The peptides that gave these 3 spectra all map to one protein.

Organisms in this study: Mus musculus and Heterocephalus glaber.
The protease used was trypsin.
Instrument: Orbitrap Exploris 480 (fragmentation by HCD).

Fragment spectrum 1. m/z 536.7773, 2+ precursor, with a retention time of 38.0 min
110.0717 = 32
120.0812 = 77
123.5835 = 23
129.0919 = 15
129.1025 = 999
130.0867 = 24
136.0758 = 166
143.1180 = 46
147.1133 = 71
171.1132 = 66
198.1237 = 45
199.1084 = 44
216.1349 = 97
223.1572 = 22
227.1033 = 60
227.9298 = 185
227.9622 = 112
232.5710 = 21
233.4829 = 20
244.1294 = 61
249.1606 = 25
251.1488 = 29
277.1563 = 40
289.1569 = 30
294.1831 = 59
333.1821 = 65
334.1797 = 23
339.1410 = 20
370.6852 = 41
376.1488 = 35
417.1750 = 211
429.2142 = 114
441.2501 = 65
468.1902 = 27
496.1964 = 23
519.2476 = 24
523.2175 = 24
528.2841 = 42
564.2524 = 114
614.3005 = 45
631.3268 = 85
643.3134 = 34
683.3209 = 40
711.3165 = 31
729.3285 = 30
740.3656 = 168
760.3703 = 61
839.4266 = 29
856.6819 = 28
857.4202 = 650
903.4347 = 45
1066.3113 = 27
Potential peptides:
- SKPEW(kyn)FFK [high, 90%]
Fragment annotation:
120.08  F immonium
129.10  y1-H2O
130.09  y1-NH3
147.11  y1
198.12  b2-H2O
199.11  b2-NH3
216.13  b2
277.16  y2-NH3
294.18  y2
417.18  int PEW(kyn)
429.21  y6^2+
441.25  y3
614.30  b5-H2O
631.33  y4
711.32  int PEW(kyn)FF
760.37  y5
857.42  y6

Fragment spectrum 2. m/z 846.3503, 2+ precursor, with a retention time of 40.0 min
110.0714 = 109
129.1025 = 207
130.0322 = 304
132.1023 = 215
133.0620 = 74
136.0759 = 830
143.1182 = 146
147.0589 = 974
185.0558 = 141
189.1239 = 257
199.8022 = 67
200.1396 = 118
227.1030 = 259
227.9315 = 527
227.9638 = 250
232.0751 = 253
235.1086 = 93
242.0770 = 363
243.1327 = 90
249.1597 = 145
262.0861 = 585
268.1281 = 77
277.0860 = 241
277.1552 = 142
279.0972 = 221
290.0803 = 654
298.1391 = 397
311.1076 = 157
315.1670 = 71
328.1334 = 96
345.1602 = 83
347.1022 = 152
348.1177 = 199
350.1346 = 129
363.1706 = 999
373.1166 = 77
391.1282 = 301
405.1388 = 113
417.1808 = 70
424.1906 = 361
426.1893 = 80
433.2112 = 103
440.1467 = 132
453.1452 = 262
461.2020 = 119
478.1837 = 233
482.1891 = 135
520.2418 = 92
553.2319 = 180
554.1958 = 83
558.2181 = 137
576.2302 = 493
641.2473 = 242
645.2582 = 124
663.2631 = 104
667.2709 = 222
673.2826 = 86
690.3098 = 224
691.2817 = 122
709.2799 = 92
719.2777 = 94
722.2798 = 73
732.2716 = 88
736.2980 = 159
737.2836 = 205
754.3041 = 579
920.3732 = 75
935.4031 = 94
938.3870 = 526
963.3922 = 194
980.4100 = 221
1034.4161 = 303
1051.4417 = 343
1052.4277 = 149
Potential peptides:
- LYM(ox)ENSPEAYDC(pam)GL [high, 90%]
Fragment annotation:
132.10  y1
136.08  Y immonium
189.12  y2
249.16  a2
277.16  b2
298.14  int PEA
345.16  y3-H2O
347.10  int DC(pam)G
350.13  int AYD
363.17  y3
373.12  int M(ox)EN-H2O
391.13  int M(ox)EN
424.19  b3
440.15  int YM(ox)E
453.15  int YDC(pam)
461.20  int PEAY
553.23  b4
554.20  int YM(ox)EN
576.23  int PEAYD
667.27  b5
690.31  b6-CH4SO
736.30  b6-H2O
737.28  b6-NH3
754.30  b6
920.37  y8-H2O
938.39  y8
980.41  b8
1034.42  b9-NH3
1051.44  b9

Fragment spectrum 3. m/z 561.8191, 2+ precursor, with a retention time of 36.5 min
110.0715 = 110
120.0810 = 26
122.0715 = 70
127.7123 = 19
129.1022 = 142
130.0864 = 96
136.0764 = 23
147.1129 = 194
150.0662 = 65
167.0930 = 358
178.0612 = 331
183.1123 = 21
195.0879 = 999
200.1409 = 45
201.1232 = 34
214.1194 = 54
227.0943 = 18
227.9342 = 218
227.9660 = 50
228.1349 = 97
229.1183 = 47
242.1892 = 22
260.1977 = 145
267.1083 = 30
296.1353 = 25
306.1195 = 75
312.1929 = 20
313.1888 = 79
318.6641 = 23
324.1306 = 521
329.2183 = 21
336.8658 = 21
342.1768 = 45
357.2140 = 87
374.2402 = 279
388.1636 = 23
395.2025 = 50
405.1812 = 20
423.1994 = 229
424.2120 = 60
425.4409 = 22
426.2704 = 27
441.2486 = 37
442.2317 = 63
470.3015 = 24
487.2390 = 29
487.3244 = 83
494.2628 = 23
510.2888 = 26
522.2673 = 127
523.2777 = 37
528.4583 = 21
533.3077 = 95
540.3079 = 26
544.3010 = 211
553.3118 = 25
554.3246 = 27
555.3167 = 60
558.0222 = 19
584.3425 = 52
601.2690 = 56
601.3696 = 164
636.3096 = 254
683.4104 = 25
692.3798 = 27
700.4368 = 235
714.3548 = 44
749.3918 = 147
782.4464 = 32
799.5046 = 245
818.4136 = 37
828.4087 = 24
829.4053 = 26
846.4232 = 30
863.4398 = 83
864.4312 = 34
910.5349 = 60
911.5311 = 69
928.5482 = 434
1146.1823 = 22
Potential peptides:
- GHEVVNINLK [very high, 99%]
Fragment annotation:
110.07  H immonium
129.10  y1-H2O
130.09  y1-NH3
147.11  y1
167.09  a2
195.09  b2
200.14  int NI-CO
201.12  int EV-CO
214.12  int VN
228.13  int NI
229.12  int EV
260.20  y2
267.11  int HE
296.14  a3
306.12  b3-H2O
313.19  int VVN
324.13  b3
342.18  int NIN
357.21  y3-NH3
374.24  y3
395.20  a4
423.20  b4
426.27  int VVNI
441.25  int VNIN
442.23  int EVVN
470.30  y4-NH3
487.32  y4
522.27  b5
533.31  y9^2+
584.34  y5-NH3
601.37  y5
636.31  b6
683.41  y6-NH3
700.44  y6
749.39  b7
799.50  y7
863.44  b8
910.53  y8-H2O
911.53  y8-H2O isotope
928.55  y8

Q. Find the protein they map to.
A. Glutathione S-transferase omega (Gsto1, G5C8J3, Heterocephalus glaber).

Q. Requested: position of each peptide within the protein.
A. GHEVVNINLK (45-54), SKPEWFFK (55-62), LYMENSPEAYDCGL (226-239).

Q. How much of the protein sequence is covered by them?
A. They cover 32 of 239 residues (13%).